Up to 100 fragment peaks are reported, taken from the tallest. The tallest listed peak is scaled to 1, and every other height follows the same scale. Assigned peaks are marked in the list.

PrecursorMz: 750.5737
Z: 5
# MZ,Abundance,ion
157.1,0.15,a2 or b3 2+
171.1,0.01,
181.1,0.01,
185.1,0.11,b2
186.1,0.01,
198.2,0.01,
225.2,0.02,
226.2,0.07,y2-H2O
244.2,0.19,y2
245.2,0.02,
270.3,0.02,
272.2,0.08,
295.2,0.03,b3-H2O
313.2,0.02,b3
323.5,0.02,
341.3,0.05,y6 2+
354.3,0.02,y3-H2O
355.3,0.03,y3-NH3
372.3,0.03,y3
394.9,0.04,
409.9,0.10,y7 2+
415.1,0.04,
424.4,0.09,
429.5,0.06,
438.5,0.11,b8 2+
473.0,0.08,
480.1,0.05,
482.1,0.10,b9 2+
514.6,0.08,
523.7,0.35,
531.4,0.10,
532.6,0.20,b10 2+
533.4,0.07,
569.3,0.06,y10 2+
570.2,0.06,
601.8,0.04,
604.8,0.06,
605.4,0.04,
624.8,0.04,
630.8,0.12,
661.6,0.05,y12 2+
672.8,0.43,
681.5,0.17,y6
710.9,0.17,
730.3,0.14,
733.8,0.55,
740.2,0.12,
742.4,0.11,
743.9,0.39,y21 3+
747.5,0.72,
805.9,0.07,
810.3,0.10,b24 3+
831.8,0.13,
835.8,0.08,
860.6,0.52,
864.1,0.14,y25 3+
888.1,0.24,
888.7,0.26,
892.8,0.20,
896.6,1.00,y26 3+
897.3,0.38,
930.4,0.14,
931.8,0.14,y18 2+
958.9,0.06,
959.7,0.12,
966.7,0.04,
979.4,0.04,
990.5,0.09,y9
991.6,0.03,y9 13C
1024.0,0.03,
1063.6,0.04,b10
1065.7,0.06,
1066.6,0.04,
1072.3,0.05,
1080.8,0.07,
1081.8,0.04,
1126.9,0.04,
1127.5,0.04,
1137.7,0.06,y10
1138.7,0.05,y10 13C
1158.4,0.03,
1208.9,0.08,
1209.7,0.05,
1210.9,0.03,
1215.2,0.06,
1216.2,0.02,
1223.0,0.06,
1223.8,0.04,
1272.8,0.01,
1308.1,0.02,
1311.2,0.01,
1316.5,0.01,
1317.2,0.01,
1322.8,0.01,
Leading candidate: SPQNSHSHSTPSSSVRPNSPSPTALAFGDHPIVQPK (confidence 0.99)
Mods: none | Elemental formula: C161H250N50O54 | Monoisotopic mass: 3747.8353 Da | Mass error: -0.9 ppm | Explained intensity: 34% | Cleavages seen: 15 of 35 | Protein match: Serine/threonine-protein kinase tousled-like 1 (TLK1, Q9UKI8) | Organism: Homo sapiens | Stretches of unproven order: S1-P2, N4-H8, S12-V15, R16-N18, S19-A24, L25-A26, G28-D29, P31-V33, P35-K36

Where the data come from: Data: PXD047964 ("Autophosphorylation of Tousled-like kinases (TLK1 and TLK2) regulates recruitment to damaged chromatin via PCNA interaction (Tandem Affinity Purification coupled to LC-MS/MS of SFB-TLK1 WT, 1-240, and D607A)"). Species of origin: Homo sapiens. The sample: strain: HEK293T; material: cells; treatment: tandem affinity purification with SFB-TLK1 bait; extract: streptavidin and S-protein affinity purified complexes. The sample was digested using trypsin. Acquisition instrument: Orbitrap Fusion Lumos. Fragment m/z values are accurate only to about 0.5.